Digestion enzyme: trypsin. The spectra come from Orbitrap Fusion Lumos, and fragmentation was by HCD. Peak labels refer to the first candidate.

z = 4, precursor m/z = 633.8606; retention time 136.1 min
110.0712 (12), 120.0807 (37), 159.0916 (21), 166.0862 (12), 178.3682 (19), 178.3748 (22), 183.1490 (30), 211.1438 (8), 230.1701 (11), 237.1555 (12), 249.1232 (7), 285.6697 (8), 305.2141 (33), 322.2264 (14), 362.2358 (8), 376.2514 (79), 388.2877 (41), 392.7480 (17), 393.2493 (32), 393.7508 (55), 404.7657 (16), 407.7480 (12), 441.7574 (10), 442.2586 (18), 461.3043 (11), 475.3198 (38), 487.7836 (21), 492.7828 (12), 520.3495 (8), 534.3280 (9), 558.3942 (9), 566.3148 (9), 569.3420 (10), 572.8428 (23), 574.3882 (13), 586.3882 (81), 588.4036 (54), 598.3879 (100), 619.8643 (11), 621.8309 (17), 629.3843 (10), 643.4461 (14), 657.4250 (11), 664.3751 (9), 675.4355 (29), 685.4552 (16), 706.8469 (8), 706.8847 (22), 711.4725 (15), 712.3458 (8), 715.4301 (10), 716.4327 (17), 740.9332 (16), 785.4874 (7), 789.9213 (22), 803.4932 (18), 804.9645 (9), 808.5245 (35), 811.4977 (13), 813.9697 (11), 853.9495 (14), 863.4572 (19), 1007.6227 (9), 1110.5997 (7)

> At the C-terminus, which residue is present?
F = phenylalanine.

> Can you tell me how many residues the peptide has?
18 residues long.

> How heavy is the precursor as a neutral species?
Result 2531.413 Da; calc: (m/z − 1.00728) × 4.

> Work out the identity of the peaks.
166.0862 (y1 +F), 598.3879 (y2 +K[TMTpro]), 711.4725 (y3 +L), 808.5245 (y4 +P), 404.7657 (y4(2+)), 376.2514 (b1 +[TMTpro]-A), 586.3882 (b3 +PL), 685.4552 (b4 +V), 621.8309 (b9(2+)), 706.8847 (b11(2+) +LG), 811.4977 (b6-98), 1007.6227 (b8-98), 572.8428 (b9-98(2+)), 629.3843 (b10-98(2+)), 789.9213 (b13-18(2+)), 813.9697 (b14-98(2+)), 853.9495 (b14-18(2+)), 558.3942 (a3), 183.1490 (int(PL-28)), 211.1438 (int(PL)), 643.4461 (int(PLK[TMTpro])), 110.0712 (Imm-H), 120.0807 (Imm-F), 305.2141 (intact tag)

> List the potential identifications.
* [TMTpro]-APLVGS[Phospho]PVHLGPSQPLK[TMTpro]F (99%)

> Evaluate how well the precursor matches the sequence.
The theoretical value, m/z 633.8613, yields a relative error of -1.2 ppm.

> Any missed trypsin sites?
Missed sites: 1, after K17.

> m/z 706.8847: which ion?
The ion at m/z 706.8847 is b11(2+), corresponding to the first 11 residues (APLVGSPVHLG), charge 2+.